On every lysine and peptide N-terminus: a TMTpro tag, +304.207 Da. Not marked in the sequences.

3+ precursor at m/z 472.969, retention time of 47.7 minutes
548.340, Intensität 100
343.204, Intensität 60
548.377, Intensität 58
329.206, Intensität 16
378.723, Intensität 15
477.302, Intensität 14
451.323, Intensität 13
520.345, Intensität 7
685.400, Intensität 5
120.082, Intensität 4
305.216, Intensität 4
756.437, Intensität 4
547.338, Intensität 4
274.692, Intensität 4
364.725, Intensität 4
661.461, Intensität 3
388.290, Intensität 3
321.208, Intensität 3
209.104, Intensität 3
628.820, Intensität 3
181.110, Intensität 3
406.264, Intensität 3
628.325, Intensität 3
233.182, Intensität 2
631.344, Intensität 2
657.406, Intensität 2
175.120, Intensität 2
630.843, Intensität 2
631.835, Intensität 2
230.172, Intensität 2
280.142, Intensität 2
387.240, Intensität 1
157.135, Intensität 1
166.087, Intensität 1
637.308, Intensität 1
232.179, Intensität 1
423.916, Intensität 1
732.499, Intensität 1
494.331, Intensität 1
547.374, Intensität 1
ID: TAAHAIPK
Match confidence: 0.99
Monoisotopic mass: 1415.8746 Da | From protein: AP-3 complex subunit beta-2 (Ap3b2, Q9JME5) | Residues: 164-171 | Protein's organism: Mus musculus | Measured neutral mass: 1415.885 Da
Fragment matches:
mz,ion
181.110,internal AH-CO
209.104,internal AH
274.692,y2^2
280.142,internal AAH
305.216,intact tag
343.204,b4^2
378.723,b5^2
406.264,b1
451.323,y1
477.302,b2
520.345,a3
548.340,b3
548.377,y2
657.406,a4
661.461,y3
685.400,b4
732.499,y4
756.437,b5

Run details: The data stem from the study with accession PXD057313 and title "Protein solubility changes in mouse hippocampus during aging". Sample species: Mus musculus. Conditions of this sample: run type: fraction series; material: hippocampus; fraction: 1. Protein digestion was performed with trypsin. MS/MS on Orbitrap Exploris 480, fragmentation by HCD.